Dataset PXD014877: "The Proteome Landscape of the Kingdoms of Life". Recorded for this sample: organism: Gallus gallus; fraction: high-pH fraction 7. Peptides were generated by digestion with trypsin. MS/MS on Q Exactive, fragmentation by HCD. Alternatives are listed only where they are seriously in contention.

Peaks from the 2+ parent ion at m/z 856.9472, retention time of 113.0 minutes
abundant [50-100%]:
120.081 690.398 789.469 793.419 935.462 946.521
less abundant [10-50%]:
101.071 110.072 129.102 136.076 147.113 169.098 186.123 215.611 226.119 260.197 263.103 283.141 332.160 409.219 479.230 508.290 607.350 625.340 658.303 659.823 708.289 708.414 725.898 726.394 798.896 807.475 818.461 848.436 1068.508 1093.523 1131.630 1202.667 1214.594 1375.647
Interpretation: FDFTAK(+57.02)GALSTQEIK
Confidence: 75%
Could also be: other 25%
Measured neutral mass: 1711.880 Da
What each peak is: imm. Q at 101.071; imm. F at 120.081; y1-H2O at 129.102; y1 at 147.113; y2 at 260.197; b2 at 263.103; y13(2+) at 725.898; y13(2+) M+1 at 726.394; y7 at 818.461; precursor-NH3(2+) at 848.436; y9 at 946.521; y10 at 1131.630; y11 at 1202.667